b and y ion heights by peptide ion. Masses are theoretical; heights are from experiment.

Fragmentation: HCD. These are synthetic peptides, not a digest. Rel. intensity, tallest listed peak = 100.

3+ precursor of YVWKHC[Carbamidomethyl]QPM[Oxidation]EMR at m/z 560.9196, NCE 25
175.1190/3[y1] 263.1390/17[b2] 306.1594/3[y2] 340.1487/11[y5++] 484.1934/3[y7++] 501.7343/15[b7++] 552.7228/9[y8++] 616.7703/10[y9++]
679.2902/30[y5] 688.2997/5[b10++] 709.8099/100[y10++] 759.3442/12[y11++] 1002.4614/2[b7]

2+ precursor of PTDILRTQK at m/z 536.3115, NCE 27
147.1128/26[y1] 199.1077/46[b2] 275.1714/4[y2] 314.1347/51[b3] 376.2191/10[y3] 379.7478/6[y6++] 399.2294/20[b7++] 427.2187/21[b4]
437.2613/18[y7++] 463.2587/23[b8++] 487.7851/49[y8++] 532.3202/29[y4] 540.3028/7[b5] 645.4042/58[y5] 696.4039/12[b6] 758.4883/40[y6]
797.4516/5[b7] 873.5153/100[y7] 925.5101/24[b8] 974.5629/76[y8]

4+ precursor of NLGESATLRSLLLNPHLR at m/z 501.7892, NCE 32
175.1190/20[y1] 213.1346/7[y3++] 228.1343/33[b2] 261.6610/45[y4++] 285.1557/3[b3] 288.2030/17[y2] 318.6824/10[y5++] 375.2245/11[y6++]
425.2619/14[y3] 501.9755/4[y13+++] 522.3147/100[y4] 530.9861/9[y14+++] 593.0075/12[y16+++] 609.8751/2[y10++] 628.3539/3[b12++] 636.3576/48[y5]
666.4172/12[y11++] 716.9410/29[y12++] 749.4417/24[y6] 752.4595/26[y13++] 795.9756/90[y14++] 862.5258/9[y7] 889.0076/3[y16++]

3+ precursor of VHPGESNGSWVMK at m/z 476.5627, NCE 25
147.1128/43[y1] 237.1346/100[b2] 260.6294/9[b5++] 278.1533/53[y2] 282.1541/14[y4++] 304.1454/6[b6++] 354.1809/5[y6++] 361.1668/5[b7++]
377.2217/37[y3] 389.6776/6[b8++] 391.2088/6[b4] 520.2514/32[b5] 563.3010/57[y4] 596.2768/19[y11++] 607.2834/19[b6] 650.3331/31[y5]
707.3545/70[y6] 721.3264/5[b7] 778.3478/14[b8] 821.3975/7[y7] 865.3799/9[b9]

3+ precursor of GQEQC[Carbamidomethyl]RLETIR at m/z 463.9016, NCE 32
175.1190/13[y1] 186.0873/15[b2] 288.2030/3[y2] 315.1299/2[b3] 316.1923/1[y5++] 380.1638/1[b6++] 389.2507/12[y3] 394.2429/9[y6++]
436.7058/1[b7++] 474.2582/25[y7++] 518.2933/9[y4] 538.2875/34[y8++] 602.8088/100[y9++] 608.2930/1[b10++] 631.3774/7[y5] 666.8381/1[y10++]

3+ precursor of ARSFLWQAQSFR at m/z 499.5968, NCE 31
158.0924/2[b3++] 175.1190/13[y1] 228.1455/1[b2] 304.6612/2[y5++] 315.1775/1[b3] 322.1874/5[y2] 381.2083/12[b6++] 409.2194/25[y3]
445.2376/5[b7++] 462.2459/18[b4] 480.7561/3[b8++] 537.2780/37[y4] 575.3300/100[b5] 608.3151/86[y5] 736.3737/36[y6] 761.4093/35[b6]
889.4679/8[b7] 922.4530/5[y7] 960.5050/4[b8]

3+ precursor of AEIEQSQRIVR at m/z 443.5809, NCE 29
175.1190/7[y1] 201.0870/16[b2] 274.1874/1[y2] 314.1711/1[b3] 336.2192/1[y5++] 379.7352/5[y6++] 387.2714/2[y3] 443.7645/23[y7++]
508.2858/44[y8++] 564.8278/100[y9++] 629.3491/15[y10++]

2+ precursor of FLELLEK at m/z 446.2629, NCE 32
147.1128/50[y1] 261.1598/31[b2] 276.1554/25[y2] 389.2395/24[y3] 502.3235/25[y4] 631.3661/100[y5] 744.4502/52[y6]